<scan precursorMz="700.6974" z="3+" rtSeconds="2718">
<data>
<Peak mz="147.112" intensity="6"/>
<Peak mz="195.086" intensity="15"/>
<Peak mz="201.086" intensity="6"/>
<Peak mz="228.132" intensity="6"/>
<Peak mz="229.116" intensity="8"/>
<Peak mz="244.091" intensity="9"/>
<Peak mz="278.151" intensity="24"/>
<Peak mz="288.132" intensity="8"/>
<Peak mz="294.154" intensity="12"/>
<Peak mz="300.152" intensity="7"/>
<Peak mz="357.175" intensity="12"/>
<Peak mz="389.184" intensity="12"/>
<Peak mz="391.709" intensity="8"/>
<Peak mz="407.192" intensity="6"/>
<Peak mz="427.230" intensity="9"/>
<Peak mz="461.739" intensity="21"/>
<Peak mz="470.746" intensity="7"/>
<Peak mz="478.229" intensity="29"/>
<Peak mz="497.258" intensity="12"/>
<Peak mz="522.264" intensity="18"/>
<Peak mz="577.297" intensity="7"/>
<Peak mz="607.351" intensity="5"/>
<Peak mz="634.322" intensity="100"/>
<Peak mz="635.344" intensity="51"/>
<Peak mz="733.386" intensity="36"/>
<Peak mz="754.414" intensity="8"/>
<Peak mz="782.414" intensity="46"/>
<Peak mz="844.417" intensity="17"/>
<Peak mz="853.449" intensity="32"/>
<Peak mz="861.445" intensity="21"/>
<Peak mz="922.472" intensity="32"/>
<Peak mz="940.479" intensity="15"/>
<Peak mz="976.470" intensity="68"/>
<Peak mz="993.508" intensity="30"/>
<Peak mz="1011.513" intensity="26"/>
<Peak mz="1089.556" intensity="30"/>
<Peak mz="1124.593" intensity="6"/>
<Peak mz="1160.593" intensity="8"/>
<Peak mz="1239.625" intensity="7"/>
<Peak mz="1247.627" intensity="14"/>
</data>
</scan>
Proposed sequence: GHVLDLFASALDQVGVAEMK (very high)
Molecular formula: C93H150N24O29S; Calculated monoisotopic mass: 2099.0721 Da; Explained intensity: 99%; Measured neutral mass: 2099.070 Da; Residues whose order the peaks leave open: G1-H2, L4-D5
Labelled peaks: 147.112 -> y1, 278.151 -> y2, 407.192 -> y3, 478.229 -> y4, 577.297 -> y5, 634.322 -> y6, 733.386 -> y7, 861.445 -> y8, 976.470 -> y9, 1089.556 -> y10, 1160.593 -> y11, 1247.627 -> y12, 195.086 -> b2, 294.154 -> b3, 522.264 -> b5, 635.344 -> b6, 782.414 -> b7, 391.709 -> b7(2+), 853.449 -> b8, 427.230 -> b8(2+), 940.479 -> b9, 470.746 -> b9(2+), 1011.513 -> b10, 1124.593 -> b11, 1239.625 -> b12, 389.184 -> y3-H2O, 844.417 -> y8-NH3, 922.472 -> b9-H2O, 461.739 -> b9-H2O(2+), 993.508 -> b10-H2O, 497.258 -> b10-H2O(2+), 607.351 -> a6, 754.414 -> a7, 201.086 -> int. AE, 228.132 -> int. QV, 229.116 -> int. LD, 244.091 -> int. DQ, 300.152 -> int. ALD, 357.175 -> int. LDQ

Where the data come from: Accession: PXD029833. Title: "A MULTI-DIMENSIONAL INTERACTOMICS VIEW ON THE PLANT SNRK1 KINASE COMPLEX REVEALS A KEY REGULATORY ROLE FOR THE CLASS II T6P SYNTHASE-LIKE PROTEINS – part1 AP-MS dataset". Taxonomy: Arabidopsis thaliana. The proteins were cleaved with trypsin.